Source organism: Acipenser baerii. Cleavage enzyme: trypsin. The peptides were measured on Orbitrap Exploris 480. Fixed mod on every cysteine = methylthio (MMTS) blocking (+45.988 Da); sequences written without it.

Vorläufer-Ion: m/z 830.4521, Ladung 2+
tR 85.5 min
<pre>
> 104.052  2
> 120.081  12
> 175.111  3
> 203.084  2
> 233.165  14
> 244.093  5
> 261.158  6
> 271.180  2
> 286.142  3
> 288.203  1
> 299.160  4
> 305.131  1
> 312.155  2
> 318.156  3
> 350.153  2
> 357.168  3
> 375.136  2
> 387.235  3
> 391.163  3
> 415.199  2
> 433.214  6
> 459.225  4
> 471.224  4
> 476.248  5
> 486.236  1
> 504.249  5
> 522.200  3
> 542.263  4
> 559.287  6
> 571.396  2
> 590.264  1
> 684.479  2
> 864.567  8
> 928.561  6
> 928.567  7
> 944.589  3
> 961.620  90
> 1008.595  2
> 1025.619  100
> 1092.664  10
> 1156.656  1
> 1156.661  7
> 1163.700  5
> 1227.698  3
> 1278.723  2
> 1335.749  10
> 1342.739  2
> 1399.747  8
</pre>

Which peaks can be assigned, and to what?
288.203 is y2, 571.396 is y5, 684.479 is y6, 928.567 is y8, 1025.619 is y9, 1156.656 is y10, 1227.698 is y11, 1342.739 is y12, 1399.747 is y13, 261.158 is b2, 433.214 is b4, 504.249 is b5, 271.180 is y2-NH3, 864.567 is y8-CH4SO, 961.620 is y9-CH4SO, 1008.595 is y9-NH3, 1092.664 is y10-CH4SO, 1163.700 is y11-CH4SO, 1278.723 is y12-CH4SO, 1335.749 is y13-CH4SO, 415.199 is b4-H2O, 486.236 is b5-H2O, 233.165 is a2, 476.248 is a5, 203.084 is int. AM, 244.093 is int. GDA, 286.142 is int. LGD, 375.136 is int. GDAM, 104.052 is immonium M, 120.081 is immonium F

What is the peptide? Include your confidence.
FLGDAMPPM[Oxidation]LALVLR (prob. 98%)

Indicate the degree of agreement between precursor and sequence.
Using the theoretical m/z of 830.4517, one obtains an error of +0.5 ppm.